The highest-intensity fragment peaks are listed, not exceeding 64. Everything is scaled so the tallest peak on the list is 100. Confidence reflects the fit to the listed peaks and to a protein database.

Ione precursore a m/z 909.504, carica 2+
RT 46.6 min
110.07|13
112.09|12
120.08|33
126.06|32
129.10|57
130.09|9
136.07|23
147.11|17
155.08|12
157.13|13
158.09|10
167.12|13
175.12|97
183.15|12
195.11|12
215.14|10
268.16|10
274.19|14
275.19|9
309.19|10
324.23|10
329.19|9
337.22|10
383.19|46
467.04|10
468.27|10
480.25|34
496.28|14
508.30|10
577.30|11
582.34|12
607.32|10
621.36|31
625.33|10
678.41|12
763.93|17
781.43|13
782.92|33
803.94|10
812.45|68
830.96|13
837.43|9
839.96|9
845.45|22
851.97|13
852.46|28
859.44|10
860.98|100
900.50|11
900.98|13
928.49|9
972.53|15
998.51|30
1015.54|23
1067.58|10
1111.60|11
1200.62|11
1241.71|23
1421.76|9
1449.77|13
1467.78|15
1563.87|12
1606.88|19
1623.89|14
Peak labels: 860.98 -> y17++; 175.12 -> y1; 812.45 -> y16++; 383.19 -> int(PGLD); 480.25 -> int(PPGLD); 120.08 -> immonium F; 621.36 -> y12++; 998.51 -> y10-NH3; 852.46 -> y17-NH3++; 1015.54 -> y10; 1241.71 -> y12; 763.93 -> y15++; 1623.89 -> y16; 167.12 -> a2; 900.98 -> parent-NH3++; 851.97 -> y17-H2O++; 112.09 -> immonium R-NH3; 195.11 -> b2; 582.34 -> y5; 155.08 -> int(PG); 1111.60 -> y11-NH3; 900.50 -> parent-H2O++; 577.30 -> b6; 268.16 -> int(PGL); 803.94 -> y16-NH3++; 158.09 -> y1-NH3; 508.30 -> y4-NH3
Plausible peptides:
#1 PPPGLDLISFGAAGPPRR [90%]
Modifications: none
Bonds covered: 7 of 17

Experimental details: Sample details: run type: standard. The technique used to fragment the peptides was HCD. The peptides are synthetic standards.